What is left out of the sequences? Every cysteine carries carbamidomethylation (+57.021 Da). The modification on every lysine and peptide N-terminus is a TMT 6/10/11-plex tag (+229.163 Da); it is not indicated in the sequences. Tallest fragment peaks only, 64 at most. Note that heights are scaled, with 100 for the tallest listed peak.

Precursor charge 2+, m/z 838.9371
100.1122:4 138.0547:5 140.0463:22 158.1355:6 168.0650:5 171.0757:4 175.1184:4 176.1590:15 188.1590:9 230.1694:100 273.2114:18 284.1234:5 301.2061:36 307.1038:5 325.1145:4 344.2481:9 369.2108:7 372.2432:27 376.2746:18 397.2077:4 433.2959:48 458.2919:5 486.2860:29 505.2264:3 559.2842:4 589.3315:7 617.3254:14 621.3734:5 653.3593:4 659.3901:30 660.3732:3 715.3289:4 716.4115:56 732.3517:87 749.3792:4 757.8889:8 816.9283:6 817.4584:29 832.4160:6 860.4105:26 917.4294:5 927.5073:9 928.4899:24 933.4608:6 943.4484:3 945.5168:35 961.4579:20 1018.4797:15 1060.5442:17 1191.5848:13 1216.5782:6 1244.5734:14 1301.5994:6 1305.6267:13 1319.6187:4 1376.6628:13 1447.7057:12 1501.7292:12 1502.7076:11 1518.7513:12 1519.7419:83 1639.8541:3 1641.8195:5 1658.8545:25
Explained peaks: whole tag = 230.1694, a1+ = 273.2114, int(GPE) = 284.1234, b1+ = 301.2061, a2+ = 344.2481, b2+ = 372.2432, y1+ = 376.2746, y2+ = 433.2959, a3+ = 458.2919, b3+ = 486.2860, a4+ = 589.3315, b4+ = 617.3254, y4+ = 659.3901, b5-NH3+ = 715.3289, y5+ = 716.4115, b5+ = 732.3517, y6+ = 817.4584, a6+ = 832.4160, b6+ = 860.4105, y7-H2O+ = 927.5073, y7-NH3+ = 928.4899, a7+ = 933.4608, b7-H2O+ = 943.4484, y7+ = 945.5168, b7+ = 961.4579, b8+ = 1018.4797, y8+ = 1060.5442, y9+ = 1191.5848, a10+ = 1216.5782, b10+ = 1244.5734, b11+ = 1301.5994, y10+ = 1305.6267, y11+ = 1376.6628
Potential peptides:
1) AANMDQTGPEGK (prob. 0.99)
Molecular formula: C64[13C]8H119N17[15N]2O24S; Monoisotopic mass: 1675.8605 Da; Error: -0.5 ppm; Explained intensity: 71%; Bonds covered: 10 of 11; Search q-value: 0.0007; Precursor neutral mass: 1675.860 Da; Cleavage: one end was not made by the enzyme

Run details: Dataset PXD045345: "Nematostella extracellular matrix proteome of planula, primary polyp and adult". Sample source (organism): Nematostella vectensis. The protease here was trypsin. The instrument in this experiment was Q Exactive.